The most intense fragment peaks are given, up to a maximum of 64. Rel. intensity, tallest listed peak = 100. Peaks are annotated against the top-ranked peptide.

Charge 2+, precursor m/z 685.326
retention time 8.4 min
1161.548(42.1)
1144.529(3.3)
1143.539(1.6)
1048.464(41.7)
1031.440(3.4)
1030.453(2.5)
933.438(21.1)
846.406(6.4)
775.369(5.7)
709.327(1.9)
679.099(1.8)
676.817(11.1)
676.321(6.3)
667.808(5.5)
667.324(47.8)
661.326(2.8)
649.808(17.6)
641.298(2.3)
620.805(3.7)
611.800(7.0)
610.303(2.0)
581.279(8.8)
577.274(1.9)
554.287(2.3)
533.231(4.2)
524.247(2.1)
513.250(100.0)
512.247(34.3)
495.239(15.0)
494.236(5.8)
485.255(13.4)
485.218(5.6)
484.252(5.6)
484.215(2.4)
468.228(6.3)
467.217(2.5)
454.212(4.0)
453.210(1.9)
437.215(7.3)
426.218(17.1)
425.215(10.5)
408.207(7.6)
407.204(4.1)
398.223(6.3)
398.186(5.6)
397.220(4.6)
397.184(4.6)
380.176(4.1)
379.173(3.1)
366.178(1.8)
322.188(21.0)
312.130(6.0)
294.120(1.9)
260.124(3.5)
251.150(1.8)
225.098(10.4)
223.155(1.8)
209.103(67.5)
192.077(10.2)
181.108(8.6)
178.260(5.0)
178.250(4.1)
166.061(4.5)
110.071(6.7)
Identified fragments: 533.23 [y4] | 661.33 [y5 +K] | 775.37 [y6 +N] | 846.41 [y7 +A] | 933.44 [y8 +S] | 1048.46 [y9 +D] | 1161.55 [y10 +I] | 581.28 [y10^2] | 649.81 [y11^2 +H] | 209.10 [b2 +AH] | 322.19 [b3 +I] | 437.22 [b4 +D] | 524.25 [b5 +S] | 709.33 [b7 +AN] | 554.29 [b10^2 +KNR] | 611.80 [b11^2 +D] | 1030.45 [y9-H2O] | 1031.44 [y9-NH3] | 1143.54 [y10-H2O] | 1144.53 [y10-NH3] | 641.30 [y11-NH3^2] | 577.27 [b6-H2O] | 181.11 [a2] | 676.32 [precursor-H2O^2] | 676.82 [precursor-NH3^2] | 223.16 [internal-HI-CO] | 251.15 [internal-HI] | 366.18 [internal-HID] | 453.21 [internal-HIDS] | 110.07 [immonium H]
Best match: AHIDSANKNRDE
Certainty: 0.99
Next best: none in contention
Modifications: none
Chemical formula: C54H88N20O22
Calculated monoisotopic mass: 1368.6382 Da
Intensity explained: 46%
Backbone bonds with an ion: 10 of 11
Protein match: Myosin-9 (MYH9, P35579)
Protein positions: 1624-1635
Organism: Homo sapiens
Precursor neutral mass: 1368.637 Da

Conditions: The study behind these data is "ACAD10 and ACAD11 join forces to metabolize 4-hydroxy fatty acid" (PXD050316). The material is from Homo sapiens. HA/SBP-tagged ACAD10 affinity-purified from HepG2 lysate with anti-HA or streptavidin beads; S-Trap digestion with trypsin/LysC; nano-LC reversed-phase C18 gradient; Orbitrap Fusion Lumos DDA with HCD, Orbitrap MS1/MS2; Proteome Discoverer Sequest search. Recorded for this sample: material: cell lysate affinity pull-down; extract: anti-HA pull-down. Fragmentation: HCD; instrument: Orbitrap Fusion Lumos.